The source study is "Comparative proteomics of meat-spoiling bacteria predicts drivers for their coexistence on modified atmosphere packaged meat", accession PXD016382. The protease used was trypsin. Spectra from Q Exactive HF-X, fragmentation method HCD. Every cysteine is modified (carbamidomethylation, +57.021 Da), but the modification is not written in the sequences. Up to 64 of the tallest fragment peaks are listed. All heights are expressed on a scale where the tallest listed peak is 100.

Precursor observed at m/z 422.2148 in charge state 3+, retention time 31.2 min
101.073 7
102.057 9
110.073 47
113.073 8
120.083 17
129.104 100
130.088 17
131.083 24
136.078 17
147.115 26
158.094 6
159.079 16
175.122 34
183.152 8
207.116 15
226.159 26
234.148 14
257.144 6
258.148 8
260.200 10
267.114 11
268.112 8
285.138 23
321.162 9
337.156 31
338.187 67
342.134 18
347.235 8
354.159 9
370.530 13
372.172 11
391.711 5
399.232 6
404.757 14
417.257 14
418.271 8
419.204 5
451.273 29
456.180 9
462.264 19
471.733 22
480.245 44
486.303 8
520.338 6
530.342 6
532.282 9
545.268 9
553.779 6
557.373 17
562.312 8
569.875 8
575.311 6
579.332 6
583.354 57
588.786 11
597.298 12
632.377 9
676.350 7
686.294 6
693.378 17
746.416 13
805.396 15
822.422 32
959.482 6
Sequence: ASFHENQIYR - confident, 99%
Mass error: +18.1 ppm
Intensity explained: 51%
Bonds covered: 9 of 9
Fragment ions: y2 at 338.187, imm H at 110.073, y7^2 at 480.245, y1 at 175.122, y6 at 822.422, y3 at 451.273, a2 at 131.083, int(FH) at 285.138, y7-NH3^2 at 471.733, imm F at 120.083, imm Y at 136.078, y5 at 693.378, b2 at 159.079, y6-NH3 at 805.396, y9^2 at 597.298, int(SFH) at 372.172, y9-NH3^2 at 588.786, int(HE) at 267.114, y2-NH3 at 321.162, y8-NH3^2 at 545.268, imm E at 102.057, int(SFH-H2O) at 354.159, y4-NH3 at 562.312, y5-NH3 at 676.350, imm Q at 101.073, b6 at 686.294, y8^2 at 553.779, y1-NH3 at 158.094, y7 at 959.482, int(FH-CO) at 257.144, y4 at 579.332